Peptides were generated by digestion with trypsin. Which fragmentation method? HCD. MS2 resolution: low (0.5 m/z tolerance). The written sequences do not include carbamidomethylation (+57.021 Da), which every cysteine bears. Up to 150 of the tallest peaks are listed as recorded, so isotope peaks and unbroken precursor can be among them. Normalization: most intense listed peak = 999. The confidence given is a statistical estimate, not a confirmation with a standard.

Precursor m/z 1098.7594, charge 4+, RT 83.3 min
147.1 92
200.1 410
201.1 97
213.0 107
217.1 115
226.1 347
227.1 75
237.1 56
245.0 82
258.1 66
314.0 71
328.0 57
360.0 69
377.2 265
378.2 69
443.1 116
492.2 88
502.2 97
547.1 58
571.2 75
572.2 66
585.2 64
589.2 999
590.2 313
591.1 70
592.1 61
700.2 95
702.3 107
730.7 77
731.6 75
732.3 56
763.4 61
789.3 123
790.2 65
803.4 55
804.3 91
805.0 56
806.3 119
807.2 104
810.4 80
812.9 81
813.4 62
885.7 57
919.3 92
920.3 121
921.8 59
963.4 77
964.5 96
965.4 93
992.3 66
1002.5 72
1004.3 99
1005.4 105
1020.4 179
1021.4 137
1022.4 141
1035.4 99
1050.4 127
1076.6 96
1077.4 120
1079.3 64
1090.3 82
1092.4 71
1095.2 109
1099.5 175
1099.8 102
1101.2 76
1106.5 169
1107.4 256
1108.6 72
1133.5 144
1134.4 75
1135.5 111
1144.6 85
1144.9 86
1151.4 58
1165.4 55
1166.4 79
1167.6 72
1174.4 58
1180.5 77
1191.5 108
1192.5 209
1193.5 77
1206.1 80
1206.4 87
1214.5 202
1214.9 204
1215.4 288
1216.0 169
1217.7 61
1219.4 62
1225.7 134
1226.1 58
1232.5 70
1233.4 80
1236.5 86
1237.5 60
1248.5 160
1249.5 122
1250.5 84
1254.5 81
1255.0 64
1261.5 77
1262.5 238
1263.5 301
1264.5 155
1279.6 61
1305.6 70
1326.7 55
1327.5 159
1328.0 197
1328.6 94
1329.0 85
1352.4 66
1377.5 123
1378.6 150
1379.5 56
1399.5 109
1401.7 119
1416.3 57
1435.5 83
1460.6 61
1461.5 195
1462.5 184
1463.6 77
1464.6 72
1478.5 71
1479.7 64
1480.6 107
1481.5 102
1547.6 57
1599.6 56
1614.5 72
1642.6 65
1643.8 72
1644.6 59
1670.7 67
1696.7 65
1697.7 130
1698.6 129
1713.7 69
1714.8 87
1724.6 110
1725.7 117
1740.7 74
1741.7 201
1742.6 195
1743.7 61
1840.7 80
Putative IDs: {"[Carbamyl]-RPCFSDLTLDETYVPKPFDGESFTFHADICTLPDTEK": "80%"}
Neutral mass: 4391.008 Da
Identified fragments: 589.2 is y5; 200.1 is b1; 590.2 is y5 13C; 1263.5 is y33+++; 377.2 is y3; 1262.5 is y11; 1214.5 is y21++; 1461.5 is b12-NH3; 1462.5 is b12-NH3 13C; 1020.4 is b8; 1106.5 is b28+++; 1248.5 is b10; 1133.5 is b9; 1021.4 is b8 13C; 1377.5 is b11; 789.3 is b6-NH3; 1249.5 is b10 13C; 806.3 is b6; 1399.5 is y12; 1191.5 is y10; 702.3 is y6; 1076.6 is y9; 700.2 is y12++; 919.3 is b7; 147.1 is y1; 492.2 is y4; 963.4 is y8; 1134.4 is b9 13C; 571.2 is y5-H2O; 1740.7 is b14; 1002.5 is b8-H2O; 1478.5 is b12; 378.2 is y3 13C; 258.1 is y2-H2O; 790.2 is b6-NH3 13C; 1479.7 is b12 13C; 1460.6 is b12-H2O; 803.4 is y7; 1326.7 is y23++